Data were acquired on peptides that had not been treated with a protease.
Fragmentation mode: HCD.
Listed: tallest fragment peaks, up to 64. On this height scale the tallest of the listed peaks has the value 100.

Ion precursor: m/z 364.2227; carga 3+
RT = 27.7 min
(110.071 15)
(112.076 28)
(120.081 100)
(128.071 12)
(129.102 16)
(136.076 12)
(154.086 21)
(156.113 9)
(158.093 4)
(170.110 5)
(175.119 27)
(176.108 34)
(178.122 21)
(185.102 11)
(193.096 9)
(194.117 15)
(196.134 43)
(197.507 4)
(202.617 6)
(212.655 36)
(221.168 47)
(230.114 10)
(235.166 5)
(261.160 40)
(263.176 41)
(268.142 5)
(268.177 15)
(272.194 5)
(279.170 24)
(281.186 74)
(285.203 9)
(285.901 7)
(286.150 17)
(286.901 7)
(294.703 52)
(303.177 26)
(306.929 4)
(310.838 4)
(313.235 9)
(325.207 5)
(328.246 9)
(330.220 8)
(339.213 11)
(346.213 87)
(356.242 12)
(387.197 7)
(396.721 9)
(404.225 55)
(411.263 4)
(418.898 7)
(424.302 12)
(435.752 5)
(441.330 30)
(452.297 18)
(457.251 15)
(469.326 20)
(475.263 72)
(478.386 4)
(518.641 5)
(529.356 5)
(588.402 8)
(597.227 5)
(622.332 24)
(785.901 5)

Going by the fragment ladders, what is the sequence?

The precursor ion at m/z 364.2227 carries charge 3+, so its neutral mass is 1089.646 Da.

y series, C-terminal end first, starting from the mass of water plus a proton (19.018):
y1 175.119: +156.101 = R
y2 303.177: +128.058 = Q
y3 404.225: +101.048 = T
y4 475.263: +71.038 = A
y5 622.332: +147.069 = F
The last y ion falls 468.32 short of MH+, which corresponds to an open gap

b series read N-terminus first; origin at a proton (1.007):
b2 285.203: +284.196 = a gap, perhaps K + R
b3 356.242: +71.039 = A
b4 469.326: +113.084 = L/I

The steps fix {284.196}ALFATQR, where a mass stands for residues that they leave open. Read L as L or I.

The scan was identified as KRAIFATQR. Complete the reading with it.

KR accounts for the 284.196 gap (calc. 284.196).
Calculated mass 1089.641 Da; observed 1089.646 Da.

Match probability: 0.99
Identified fragments:
175.119,y1
303.177,y2
404.225,y3
202.617,y3^2+
475.263,y4
622.332,y5
285.203,b2
356.242,b3
469.326,b4
235.166,b4^2+
158.093,y1-NH3
286.150,y2-NH3
387.197,y3-NH3
457.251,y4-H2O
268.177,b2-NH3
339.213,b3-NH3
170.110,b3-NH3^2+
452.297,b4-NH3
328.246,a3
441.330,a4
120.081,Imm-F